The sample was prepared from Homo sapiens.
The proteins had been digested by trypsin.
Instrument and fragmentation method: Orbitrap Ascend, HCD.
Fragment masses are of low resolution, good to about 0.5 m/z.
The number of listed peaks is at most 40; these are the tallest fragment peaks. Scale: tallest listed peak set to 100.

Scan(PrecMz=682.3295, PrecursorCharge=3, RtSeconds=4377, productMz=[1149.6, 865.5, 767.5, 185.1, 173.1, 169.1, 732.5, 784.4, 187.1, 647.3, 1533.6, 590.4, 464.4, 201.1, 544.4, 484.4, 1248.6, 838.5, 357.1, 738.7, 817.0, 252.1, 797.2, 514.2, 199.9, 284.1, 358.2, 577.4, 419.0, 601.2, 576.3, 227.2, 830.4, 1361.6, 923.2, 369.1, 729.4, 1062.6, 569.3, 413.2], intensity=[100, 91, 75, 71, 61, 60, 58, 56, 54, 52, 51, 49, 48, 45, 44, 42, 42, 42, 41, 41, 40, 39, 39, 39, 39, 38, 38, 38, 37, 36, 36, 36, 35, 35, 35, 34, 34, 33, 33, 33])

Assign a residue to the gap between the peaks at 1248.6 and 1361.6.
A gap of 113.0 fits leucine or isoleucine (L/I), residue mass 113.1.

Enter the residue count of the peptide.
18 amino acid residues.

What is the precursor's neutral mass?
The m/z less the proton mass (1.00728), all multiplied by 3, is 2043.967 Da.

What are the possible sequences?
VTDPVGDIVSFMHSFEEK[+8.0142] - secure

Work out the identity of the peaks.
a2 = 173.1; b2 = 201.1; y2 = 284.1; y3 or b4 = 413.2; b6 = 569.3; y15³⁺ = 577.4; y5 = 647.3; y12²⁺ = 738.7; y13²⁺ = 767.5; y6 = 784.4; y14²⁺ or b15²⁺ = 817.0; y15²⁺ = 865.5; y16²⁺ = 923.2; y8 = 1062.6; y9 = 1149.6; y10 = 1248.6; y11 = 1361.6; y13 = 1533.6

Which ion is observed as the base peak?
m/z 1149.6: y9, the last 9 residues (SFMHSFEEK), charge 1+.